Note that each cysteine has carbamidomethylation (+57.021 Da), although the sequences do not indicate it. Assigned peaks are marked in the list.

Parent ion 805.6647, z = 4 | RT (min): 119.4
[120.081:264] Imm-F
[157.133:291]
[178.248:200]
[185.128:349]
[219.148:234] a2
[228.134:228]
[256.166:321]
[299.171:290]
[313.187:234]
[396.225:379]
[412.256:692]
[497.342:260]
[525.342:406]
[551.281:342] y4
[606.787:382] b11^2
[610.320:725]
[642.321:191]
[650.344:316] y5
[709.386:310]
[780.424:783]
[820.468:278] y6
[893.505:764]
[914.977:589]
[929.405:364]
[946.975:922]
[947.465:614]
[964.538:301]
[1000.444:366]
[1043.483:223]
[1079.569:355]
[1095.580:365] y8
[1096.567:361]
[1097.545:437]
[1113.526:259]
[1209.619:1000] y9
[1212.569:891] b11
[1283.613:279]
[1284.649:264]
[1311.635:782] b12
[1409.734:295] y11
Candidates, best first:
- FVEAQHSENLGVIAESVSLNFQK(+42.01)VQEFK - weak, 40%
Precursor neutral mass: 3218.630 Da

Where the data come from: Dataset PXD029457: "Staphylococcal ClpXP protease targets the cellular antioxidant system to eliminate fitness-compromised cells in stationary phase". This one is from Staphylococcus aureus. Protein cleavage by trypsin. Source instrument: Orbitrap Fusion Lumos.